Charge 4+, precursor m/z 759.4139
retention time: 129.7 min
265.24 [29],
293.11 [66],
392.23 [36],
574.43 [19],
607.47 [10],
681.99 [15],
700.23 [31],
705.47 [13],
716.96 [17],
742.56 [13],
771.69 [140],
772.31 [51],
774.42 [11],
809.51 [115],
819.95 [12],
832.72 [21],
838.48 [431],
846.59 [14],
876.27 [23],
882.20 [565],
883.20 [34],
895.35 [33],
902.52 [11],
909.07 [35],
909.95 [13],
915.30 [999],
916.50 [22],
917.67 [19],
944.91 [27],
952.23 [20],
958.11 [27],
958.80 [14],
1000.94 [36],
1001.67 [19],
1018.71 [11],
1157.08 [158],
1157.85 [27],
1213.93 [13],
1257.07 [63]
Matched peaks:
700.23: y13^2
895.35: y16^2
944.91: y17^2
1157.08: y21^2
771.69: y21^3
809.51: y22^3
1257.07: y23^2
882.20: y24^3
915.30: y25^3
293.11: b2
392.23: b3
265.24: a2
838.48: y23^3 or b15-18^2
Leading candidate: YEVMSIPTLIVFKDGQPVDKVVGFQPK
Est. probability: 99%
Mods: none
Molecular formula: C142H224N32O39S
Monoisotopic mass: 3033.6249 Da
Matched intensity: 84%
Bond coverage: 8 of 26
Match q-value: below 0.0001
Organism: Staphylococcus aureus
Observed mass: 3033.626 Da
Stretches of unproven order: Y1-E2, P7-I10, F12-D14, G15-K27

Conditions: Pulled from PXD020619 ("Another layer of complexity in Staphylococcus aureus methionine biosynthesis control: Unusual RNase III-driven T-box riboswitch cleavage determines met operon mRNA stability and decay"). This one is from Staphylococcus aureus subsp. aureus str. Newman. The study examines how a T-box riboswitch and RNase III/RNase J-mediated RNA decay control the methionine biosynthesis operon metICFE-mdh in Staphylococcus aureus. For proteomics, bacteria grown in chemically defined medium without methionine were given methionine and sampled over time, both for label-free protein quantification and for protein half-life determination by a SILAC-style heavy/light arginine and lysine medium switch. Proteolysis: trypsin. Fragmentation was done with CID. Fragment m/z values are accurate only to about 0.5.